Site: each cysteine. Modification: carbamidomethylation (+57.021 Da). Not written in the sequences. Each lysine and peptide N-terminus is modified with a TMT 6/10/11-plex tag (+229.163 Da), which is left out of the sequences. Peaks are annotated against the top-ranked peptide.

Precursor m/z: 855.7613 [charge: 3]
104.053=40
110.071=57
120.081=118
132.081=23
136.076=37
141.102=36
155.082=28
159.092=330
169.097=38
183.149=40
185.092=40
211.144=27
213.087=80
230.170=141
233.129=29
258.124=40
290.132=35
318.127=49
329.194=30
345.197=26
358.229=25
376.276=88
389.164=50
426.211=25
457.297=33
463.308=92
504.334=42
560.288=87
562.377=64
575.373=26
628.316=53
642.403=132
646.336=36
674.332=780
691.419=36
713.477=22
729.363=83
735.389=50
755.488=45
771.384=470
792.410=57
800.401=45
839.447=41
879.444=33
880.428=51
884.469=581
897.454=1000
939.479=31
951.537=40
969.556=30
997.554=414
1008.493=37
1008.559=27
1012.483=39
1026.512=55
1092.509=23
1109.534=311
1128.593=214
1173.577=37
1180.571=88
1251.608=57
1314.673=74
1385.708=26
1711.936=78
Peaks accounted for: y9+ (897.454), b4+ (674.332), b6+ (884.469), b5+ (771.384), b7+ (997.554), immonium W (159.092), y11+ (1109.534), b8+ (1128.593), tag ion (230.170), y12+ (1180.571), b3+ (560.288), y7+ (729.363), internal PD (213.087), b9+ (1314.673), y13+ (1251.608), y6+ (628.316), y9-NH3+ (880.428), internal MWA (389.164), internal MW (318.127), y8+ (800.401), immonium M (104.053), internal PL-CO (183.149), internal PD-CO (185.092), internal WA (258.124), y10+ (1012.483), internal AP (169.097), a4+ (646.336), internal AP-CO (141.102), internal MW-CO (290.132), y9-H2O+ (879.444), a7+ (969.556), y3+ (329.194), internal GP (155.082), internal PL (211.144), b1+ (345.197), b10+ (1385.708), y4-NH3+ (426.211), y11-NH3+ (1092.509)
Putative IDs:
1. DSQNPLLMWAAPDPATGQNGPR, probability 0.99
PTMs: only the fixed ones | Molecular formula: C108[13C]4H174N31[15N]O35S | Precursor error: -0.9 ppm | Share of listed intensity explained: 81% | Neutral mass: 2564.262 Da | Residues whose order the peaks leave open: S2-Q3, G17-N19, G20-R22

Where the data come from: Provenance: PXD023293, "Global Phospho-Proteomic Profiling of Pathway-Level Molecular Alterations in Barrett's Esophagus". The sample was prepared from Homo sapiens. Experimental condition: material: esophageal biopsy; multiplexed: Barrett's esophagus, paired adjacent normal and non-Barrett's control biopsies. Enzymatic digestion was performed using trypsin. Measurements were performed with Q Exactive HF-X as the instrument. Fragments with a clear isotope pattern were recalculated as singly charged ions.